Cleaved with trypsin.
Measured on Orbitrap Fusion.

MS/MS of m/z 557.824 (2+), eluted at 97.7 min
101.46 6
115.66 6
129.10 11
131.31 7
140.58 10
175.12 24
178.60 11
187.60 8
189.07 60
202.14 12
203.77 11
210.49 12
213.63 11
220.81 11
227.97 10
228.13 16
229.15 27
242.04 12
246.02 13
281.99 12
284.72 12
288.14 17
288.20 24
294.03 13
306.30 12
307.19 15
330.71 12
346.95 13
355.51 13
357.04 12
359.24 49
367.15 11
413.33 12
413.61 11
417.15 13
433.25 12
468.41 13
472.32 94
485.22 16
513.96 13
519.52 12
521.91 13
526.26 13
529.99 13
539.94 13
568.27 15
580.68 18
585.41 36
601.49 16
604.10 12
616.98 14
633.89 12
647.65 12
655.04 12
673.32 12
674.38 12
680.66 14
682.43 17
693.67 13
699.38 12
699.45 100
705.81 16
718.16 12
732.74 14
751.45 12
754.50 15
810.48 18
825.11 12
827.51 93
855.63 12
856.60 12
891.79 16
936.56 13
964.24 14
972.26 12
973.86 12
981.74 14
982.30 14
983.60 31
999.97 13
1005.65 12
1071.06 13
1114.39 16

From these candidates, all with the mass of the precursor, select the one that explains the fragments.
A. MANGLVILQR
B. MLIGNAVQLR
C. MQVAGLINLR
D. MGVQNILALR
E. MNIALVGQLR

It's D: MGVQNILALR.

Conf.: secure, 99%
Marked peaks:
y(1)+	175.12
b(2)+	189.07
b(3)+	288.14
y(2)+	288.20
y(3)+	359.24
y(4)+	472.32
y(5)+	585.41
y(6)-NH3+	682.43
y(6)+	699.45
y(7)-NH3+	810.48
y(7)+	827.51
y(9)+	983.60